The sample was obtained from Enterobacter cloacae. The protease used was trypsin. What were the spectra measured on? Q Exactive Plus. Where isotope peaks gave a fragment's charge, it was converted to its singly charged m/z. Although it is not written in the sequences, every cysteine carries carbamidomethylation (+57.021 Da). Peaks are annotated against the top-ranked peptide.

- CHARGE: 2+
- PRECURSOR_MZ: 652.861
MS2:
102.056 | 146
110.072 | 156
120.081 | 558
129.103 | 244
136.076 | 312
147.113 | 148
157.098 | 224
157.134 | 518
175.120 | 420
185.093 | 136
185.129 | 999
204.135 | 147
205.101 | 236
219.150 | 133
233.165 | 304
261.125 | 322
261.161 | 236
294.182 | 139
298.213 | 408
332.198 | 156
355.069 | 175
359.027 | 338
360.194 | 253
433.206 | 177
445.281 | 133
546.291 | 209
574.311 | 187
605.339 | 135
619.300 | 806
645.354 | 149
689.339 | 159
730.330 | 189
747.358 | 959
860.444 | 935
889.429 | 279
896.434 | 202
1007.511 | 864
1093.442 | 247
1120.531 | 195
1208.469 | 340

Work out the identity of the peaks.
  175.120 y(1)+
  619.300 y(5)+
  747.358 y(6)+
  860.444 y(7)+
  1007.511 y(8)+
  185.129 b(2)+
  298.213 b(3)+
  445.281 b(4)+
  730.330 y(6)-NH3+
  157.134 a(2)+
  233.165 int. LF-CO
  261.161 int. LF
  332.198 int. ALF
  120.081 imm(F)

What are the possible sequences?
LALFLQGCNLR
Conf.: 99%
Also possible: none